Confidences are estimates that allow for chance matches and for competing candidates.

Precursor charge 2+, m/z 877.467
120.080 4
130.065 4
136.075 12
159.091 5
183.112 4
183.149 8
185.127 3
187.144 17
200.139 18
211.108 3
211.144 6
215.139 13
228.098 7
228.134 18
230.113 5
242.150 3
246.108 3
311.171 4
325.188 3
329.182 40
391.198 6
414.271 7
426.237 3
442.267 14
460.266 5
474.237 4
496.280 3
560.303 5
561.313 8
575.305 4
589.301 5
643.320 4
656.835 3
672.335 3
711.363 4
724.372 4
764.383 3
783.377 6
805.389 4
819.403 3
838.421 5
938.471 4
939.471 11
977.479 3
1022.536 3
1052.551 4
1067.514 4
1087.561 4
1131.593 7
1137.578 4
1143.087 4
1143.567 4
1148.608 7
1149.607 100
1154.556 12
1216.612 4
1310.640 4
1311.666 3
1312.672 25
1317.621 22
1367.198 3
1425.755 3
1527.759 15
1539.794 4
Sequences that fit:
- TINLYPLTNYTFGTK[Label:13C(6)15N(2)] (99%)
Theoretical neutral mass: 1752.9178 Da
Intensity explained: 66%
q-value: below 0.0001
Source protein: Cleavage and polyadenylation specificity factor subunit 5 (NUDT21, O43809)
Residues: 36-50
Neutral mass: 1752.919 Da
Assigned peaks: 460.27 = y(4), 561.31 = y(5), 724.37 = y(6), 838.42 = y(7), 939.47 = y(8), 1052.55 = y(9), 1149.61 = y(10), 575.31 = y(10)++, 1312.67 = y(11), 656.84 = y(11)++, 1425.76 = y(12), 1539.79 = y(13), 215.14 = b(2), 329.18 = b(3), 442.27 = b(4), 1131.59 = y(10)-H2O, 311.17 = b(3)-H2O, 187.14 = a(2), 414.27 = a(4), 183.15 = internal PL-CO, 200.14 = internal IN-CO, 211.14 = internal PL, 228.13 = internal IN, 391.20 = internal NLY, 426.24 = internal PLTN, 589.30 = internal PLTNY, 120.08 = imm F, 136.08 = imm Y

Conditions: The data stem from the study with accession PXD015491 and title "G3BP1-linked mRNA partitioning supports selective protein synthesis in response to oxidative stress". The sample material stems from Homo sapiens. The sample: strain: PC-3; material: cells; extract: streptavidin pull-down of APEX-biotinylated proteins; silac mix: light empty-vector APEX control and heavy APEX-G3BP1. Enzyme: trypsin. Instrument: Orbitrap Fusion Lumos (fragmentation by HCD).